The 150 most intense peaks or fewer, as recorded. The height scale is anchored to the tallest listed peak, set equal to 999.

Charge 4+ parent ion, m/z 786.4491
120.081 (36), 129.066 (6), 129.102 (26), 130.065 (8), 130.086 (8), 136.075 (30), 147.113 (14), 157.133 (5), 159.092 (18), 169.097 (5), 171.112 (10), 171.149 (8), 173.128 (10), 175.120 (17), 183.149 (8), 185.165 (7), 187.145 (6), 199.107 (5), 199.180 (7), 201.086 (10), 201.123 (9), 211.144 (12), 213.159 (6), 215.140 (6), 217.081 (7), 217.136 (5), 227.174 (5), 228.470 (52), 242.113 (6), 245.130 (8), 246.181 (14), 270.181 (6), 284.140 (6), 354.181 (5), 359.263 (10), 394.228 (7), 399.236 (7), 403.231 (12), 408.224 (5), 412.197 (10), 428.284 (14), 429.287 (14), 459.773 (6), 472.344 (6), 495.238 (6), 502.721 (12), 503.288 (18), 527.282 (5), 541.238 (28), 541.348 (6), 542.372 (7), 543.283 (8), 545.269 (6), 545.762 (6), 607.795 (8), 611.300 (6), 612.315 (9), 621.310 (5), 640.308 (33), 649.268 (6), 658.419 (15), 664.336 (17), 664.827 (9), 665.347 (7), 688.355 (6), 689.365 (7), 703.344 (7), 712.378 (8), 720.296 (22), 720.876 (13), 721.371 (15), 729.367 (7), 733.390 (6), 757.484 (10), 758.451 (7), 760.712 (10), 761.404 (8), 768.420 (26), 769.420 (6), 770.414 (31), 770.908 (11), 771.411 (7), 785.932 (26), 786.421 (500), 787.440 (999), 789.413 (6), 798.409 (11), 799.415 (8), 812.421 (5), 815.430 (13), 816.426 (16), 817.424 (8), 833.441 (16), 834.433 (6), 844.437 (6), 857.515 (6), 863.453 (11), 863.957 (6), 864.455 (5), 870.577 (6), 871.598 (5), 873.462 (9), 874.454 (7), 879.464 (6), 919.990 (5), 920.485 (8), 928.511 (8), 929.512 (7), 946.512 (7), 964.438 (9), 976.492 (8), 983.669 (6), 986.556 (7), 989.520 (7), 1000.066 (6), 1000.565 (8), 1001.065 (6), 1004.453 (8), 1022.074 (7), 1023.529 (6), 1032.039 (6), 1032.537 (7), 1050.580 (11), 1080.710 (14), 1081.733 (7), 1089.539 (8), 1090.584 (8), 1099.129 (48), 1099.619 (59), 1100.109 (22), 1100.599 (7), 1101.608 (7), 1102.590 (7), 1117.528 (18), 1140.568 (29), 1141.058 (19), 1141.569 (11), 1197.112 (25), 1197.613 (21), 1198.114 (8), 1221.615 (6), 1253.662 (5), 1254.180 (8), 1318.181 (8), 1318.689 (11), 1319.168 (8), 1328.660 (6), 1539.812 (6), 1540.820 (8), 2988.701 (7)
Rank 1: QNKYSVLLPTYNERENLPLIVWLLVK
Est. probability: 99%
Competing matches: none found
PTMs: none; Theoretical neutral mass: 3141.7590 Da; Precursor mass error: +2.6 ppm; Backbone bonds with an ion: 13 of 25; Protein: Dolichol-phosphate mannosyltransferase subunit 1 (DPM1, O60762); Location: 24-49; Taxon: Homo sapiens; Observed mass: 3141.767 Da; Order not fixed by the main ion series: Q1-L7, Y11-L17
Fragment annotation: 147.11 -> y1, 246.18 -> y2, 359.26 -> y3, 472.34 -> y4, 658.42 -> y5, 757.48 -> y6, 870.58 -> y7, 983.67 -> y8, 1080.71 -> y9, 1000.07 -> y16^2, 1050.58 -> y17^2, 1099.13 -> y18^2, 833.44 -> b7, 946.51 -> b8, 1032.04 -> b17^2, 688.36 -> b17^3, 129.10 -> y1-H2O, 130.09 -> y1-NH3, 1090.58 -> y18-NH3^2, 354.18 -> b3-NH3, 703.34 -> b6-NH3, 815.43 -> b7-H2O, 816.43 -> b7-NH3, 408.22 -> b7-H2O^2, 928.51 -> b8-H2O, 1023.53 -> b17-NH3^2, 399.24 -> internal-IVW, 136.08 -> imm(Y), 159.09 -> imm(W), 817.42 -> b7-NH3 M+1, 929.51 -> b8-H2O M+1, 1000.57 -> y16^2 M+1, 1001.07 -> y16^2 M+2, 1032.54 -> b17^2 M+1

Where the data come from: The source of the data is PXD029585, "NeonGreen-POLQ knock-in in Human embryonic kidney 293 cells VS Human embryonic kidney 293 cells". The sample was sourced from Homo sapiens. Recorded for this sample: strain: HEK-293T; material: nuclear extract; extract: mNeonGreen-Trap immunoprecipitation. Proteolytic enzyme: trypsin. Spectra were recorded on Orbitrap Exploris 480 using HCD fragmentation.